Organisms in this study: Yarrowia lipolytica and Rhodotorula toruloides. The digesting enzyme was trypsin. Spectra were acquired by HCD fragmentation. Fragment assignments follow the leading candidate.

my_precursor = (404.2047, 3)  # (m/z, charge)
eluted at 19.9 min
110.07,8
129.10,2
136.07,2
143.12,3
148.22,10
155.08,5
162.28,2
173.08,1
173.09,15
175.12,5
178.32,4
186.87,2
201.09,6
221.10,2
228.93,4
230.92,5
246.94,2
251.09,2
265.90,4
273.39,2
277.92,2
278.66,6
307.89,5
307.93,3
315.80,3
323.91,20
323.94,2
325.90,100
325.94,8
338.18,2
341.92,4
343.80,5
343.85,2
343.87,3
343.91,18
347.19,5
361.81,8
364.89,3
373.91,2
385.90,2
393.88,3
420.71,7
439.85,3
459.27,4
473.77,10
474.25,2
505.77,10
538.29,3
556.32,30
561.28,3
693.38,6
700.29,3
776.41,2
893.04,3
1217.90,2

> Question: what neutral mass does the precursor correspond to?
1209.592 Da, where the mass equals 3 times (m/z − 1.00728).

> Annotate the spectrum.
m/z 175.12: y1
m/z 459.27: y5
m/z 556.32: y6
m/z 278.66: y6++
m/z 693.38: y7
m/z 347.19: y7++
m/z 420.71: y8++
m/z 505.77: y10++
m/z 201.09: b2
m/z 473.77: y10-CH4SO++
m/z 561.28: y11-H2O++
m/z 173.09: a2
m/z 110.07: Imm-H

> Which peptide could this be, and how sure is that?
AEGLM(ox)HPGGAVR (near certain)

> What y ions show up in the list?
y1, y5, y6, y7, y8 and y10.

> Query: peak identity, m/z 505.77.
You are looking at y10++ at m/z 505.77, which corresponds to the last 10 residues (GLMHPGGAVR), charge 2+.

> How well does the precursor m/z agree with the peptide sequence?
Theoretical m/z = 404.2048, thus error = -0.1 ppm.